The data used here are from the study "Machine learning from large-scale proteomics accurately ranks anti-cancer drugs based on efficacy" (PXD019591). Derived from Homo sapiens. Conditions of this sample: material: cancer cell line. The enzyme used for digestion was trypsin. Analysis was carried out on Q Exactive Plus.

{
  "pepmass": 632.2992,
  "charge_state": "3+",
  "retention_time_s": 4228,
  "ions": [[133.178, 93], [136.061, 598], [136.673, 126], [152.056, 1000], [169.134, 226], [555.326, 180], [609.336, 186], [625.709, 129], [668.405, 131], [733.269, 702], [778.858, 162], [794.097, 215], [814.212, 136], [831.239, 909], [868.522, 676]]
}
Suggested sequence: [-17.0265]-QNS[+79.9663]HWDPVSLISHALK 0.90
Modified residues: cyclisation to pyroglutamate on the N-terminus and phosphorylation on S3
Precursor error: -0.9 ppm
Intensity explained: 50%
Bond coverage: 4 of 15
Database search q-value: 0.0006
Protein: Mitochondrial fission regulator 2 (MTFR2, Q6P444)
Residues: 303-318
Observed mass: 1893.876 Da
Residues the ladder does not order: Q1-D6, P7-V8, S9-L10, S12-K16
Fragment matches: {"555.326": "y5", "668.405": "y6", "868.522": "y8", "831.239": "b6", "733.269": "b6-H3PO4", "814.212": "b6-NH3"}